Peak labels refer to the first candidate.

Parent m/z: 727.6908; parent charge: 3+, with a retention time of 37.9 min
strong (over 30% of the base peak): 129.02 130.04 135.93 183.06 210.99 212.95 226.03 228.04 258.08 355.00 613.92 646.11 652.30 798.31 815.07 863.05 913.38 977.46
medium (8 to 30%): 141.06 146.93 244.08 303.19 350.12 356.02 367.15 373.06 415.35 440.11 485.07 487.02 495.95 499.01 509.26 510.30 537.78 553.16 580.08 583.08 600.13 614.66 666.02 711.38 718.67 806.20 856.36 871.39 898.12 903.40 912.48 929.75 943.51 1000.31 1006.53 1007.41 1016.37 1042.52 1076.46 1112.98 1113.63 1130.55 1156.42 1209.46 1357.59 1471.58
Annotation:
ion	m/z
y1	146.93
y3	355.00
y6	798.31
y7	912.48
y10(2+)	614.66
y14(2+)	815.07
y15(2+)	871.39
y17(2+)	977.46
y17(3+)	652.30
b2	228.04
b4	440.11
b5	553.16
b7	711.38
y1-H2O	129.02
y10-H2O	1209.46
b2-NH3	210.99
Peptide call: LNPDIGTDKDAENWKEAHK 0.99
Modifications: none; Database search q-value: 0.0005; Protein match: L-lactate dehydrogenase B-A chain (ldhba, Q9PVK4); Species: Danio rerio; Order taken from the database: L1-N2, P3-D4, G6-T7, D8-K9, D10-E12, W14-E16, A17-H18

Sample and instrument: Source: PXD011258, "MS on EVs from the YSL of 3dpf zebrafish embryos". Species sampled: Danio rerio. The peptides result from digestion with trypsin. The fragmentation method was HCD, and the measurements were made on LTQ Orbitrap. Low-resolution MS/MS; allow 0.5 m/z on fragment masses.